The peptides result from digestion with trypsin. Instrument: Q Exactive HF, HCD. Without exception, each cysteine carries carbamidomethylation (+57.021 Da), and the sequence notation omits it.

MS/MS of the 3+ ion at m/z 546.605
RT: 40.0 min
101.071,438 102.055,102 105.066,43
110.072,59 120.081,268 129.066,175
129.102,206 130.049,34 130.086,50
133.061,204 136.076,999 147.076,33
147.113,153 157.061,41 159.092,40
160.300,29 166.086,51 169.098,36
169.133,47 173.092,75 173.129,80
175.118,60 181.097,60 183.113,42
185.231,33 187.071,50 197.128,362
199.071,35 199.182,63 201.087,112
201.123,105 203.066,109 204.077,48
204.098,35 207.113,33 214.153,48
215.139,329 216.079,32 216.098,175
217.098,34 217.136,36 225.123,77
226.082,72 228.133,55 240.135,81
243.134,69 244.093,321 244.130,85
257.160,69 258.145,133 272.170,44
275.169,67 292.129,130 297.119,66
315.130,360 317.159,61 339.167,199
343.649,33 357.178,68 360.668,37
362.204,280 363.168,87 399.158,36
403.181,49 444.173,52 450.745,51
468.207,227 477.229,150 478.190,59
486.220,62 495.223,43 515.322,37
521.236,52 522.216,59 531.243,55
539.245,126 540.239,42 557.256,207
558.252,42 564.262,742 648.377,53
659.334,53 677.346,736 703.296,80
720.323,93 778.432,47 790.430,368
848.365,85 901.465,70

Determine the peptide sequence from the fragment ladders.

For precursor m/z 546.605 and charge 3+: neutral mass 1636.793 Da.

Here is the y series, read from the C-terminus and starting from water plus a proton (19.018):
y1 147.113: +128.095 = K
y2 275.169: +128.056 = Q
y3 362.204: +87.035 = S
y4 477.229: +115.025 = D
y5 564.262: +87.033 = S
y6 677.346: +113.084 = L/I
y7 790.430: +113.084 = L/I
Delta mass, final y ion to intact peptide (MH+): 847.37 = a gap that this step does not resolve

Reading from the N-terminal end, the b series starts at a proton (1.007):
b2 243.134: +242.127 = tentatively E + L/I, or K + N, order unknown
b3 357.178: +114.044 = N
b4 486.220: +129.042 = E
b5 557.256: +71.036 = A
b6 720.323: +163.067 = Y

Across the two ladders, b 720.323 to the complement of y 790.430: 128.05 = Q

Combined: [gap 242.127]NEAYQLLSDSQK. These steps give only the mass of each gap. Read L as L or I.

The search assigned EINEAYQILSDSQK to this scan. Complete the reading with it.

Gap 242.127 -> EI (242.127)
Peptide mass: 1636.794 Da (calculated).

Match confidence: confident
Matched peaks: 101.071 is imm Q, 102.055 is a1, 129.102 is y1-H2O, 130.086 is y1-NH3, 136.076 is imm Y, 147.113 is y1, 173.092 is y3-NH3 2+, 173.129 is LS-CO internal, 183.113 is LS-H2O internal, 201.087 is EA internal, 201.123 is LS internal, 203.066 is SD internal, 215.139 is a2, 216.098 is SQ internal, 225.123 is b2-H2O, 226.082 is NE-H2O internal, 228.133 is IN internal, 243.134 is b2, 244.093 is NE internal, 257.160 is y2-H2O, 258.145 is y2-NH3, 275.169 is y2, 292.129 is YQ internal, 297.119 is NEA-H2O internal, 315.130 is NEA internal, 339.167 is b3-H2O, 357.178 is b3, 362.204 is y3, 363.168 is AYQ internal, 403.181 is LSDS internal, 450.745 is y8-H2O 2+, 468.207 is b4-H2O, 477.229 is y4, 478.190 is NEAY internal, 486.220 is b4, 539.245 is b5-H2O, 557.256 is b5, 564.262 is y5, 659.334 is y6-H2O, 677.346 is y6, 703.296 is b6-NH3, 720.323 is b6, 790.430 is y7, 901.465 is y8-NH3